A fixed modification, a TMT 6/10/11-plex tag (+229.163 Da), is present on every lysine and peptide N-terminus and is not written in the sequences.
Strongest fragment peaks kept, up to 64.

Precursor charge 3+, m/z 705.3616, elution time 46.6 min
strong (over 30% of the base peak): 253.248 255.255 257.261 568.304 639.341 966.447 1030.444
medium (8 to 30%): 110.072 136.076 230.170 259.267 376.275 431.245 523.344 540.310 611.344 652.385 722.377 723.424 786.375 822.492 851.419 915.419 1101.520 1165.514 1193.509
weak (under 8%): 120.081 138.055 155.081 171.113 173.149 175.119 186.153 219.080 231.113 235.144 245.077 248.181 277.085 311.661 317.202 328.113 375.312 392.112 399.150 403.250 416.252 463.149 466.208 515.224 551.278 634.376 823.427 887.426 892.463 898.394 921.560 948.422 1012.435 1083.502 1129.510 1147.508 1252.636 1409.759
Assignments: imm H = 110.07, imm F = 120.08, imm Y = 136.08, internal VA = 171.11, internal AM[+15.9949] = 219.08, whole tag = 230.17, internal ED = 245.08, internal M[+15.9949]E = 277.09, b4-NH3²⁺ = 311.66, b1 = 317.20, y1 = 376.28, internal M[+15.9949]ED = 392.11, a2 = 403.25, b2 = 431.25, internal AM[+15.9949]ED = 463.15, y2 = 523.34, a3 = 540.31, b3-NH3 = 551.28, b3 = 568.30, a4 = 611.34, y3-H2O = 634.38, b4 = 639.34, y3 = 652.39, b5-CH4SO = 722.38, y4 = 723.42, b5 = 786.38, y5 = 822.49, b6-CH4SO = 851.42, a6 = 887.43, b6-NH3 = 898.39, b6 = 915.42, y6 = 921.56, b7-CH4SO = 966.45, b7-H2O = 1012.44, b7 = 1030.44, b8-CH4SO = 1129.51, a8 = 1165.51, b8 = 1193.51
Sequences that fit:
1. SNHAM[+15.9949]EDYVVAEFK - 99%
PTMs: oxidation on M5 | Chemical formula: C88[13C]8H146N20[15N]2O29S | Monoisotopic mass: 2113.0556 Da | Explained intensity: 77% | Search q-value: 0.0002 | Protein's organism: Pisum sativum | Order not fixed by the main ion series: none

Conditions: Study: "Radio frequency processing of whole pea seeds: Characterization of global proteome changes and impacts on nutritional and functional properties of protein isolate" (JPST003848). The sample was obtained from Lathyrus oleraceus subsp. oleraceus. Conditions of this sample: material: seed protein isolate. Proteolysis: trypsin. Mass spectrometer used: Q Exactive.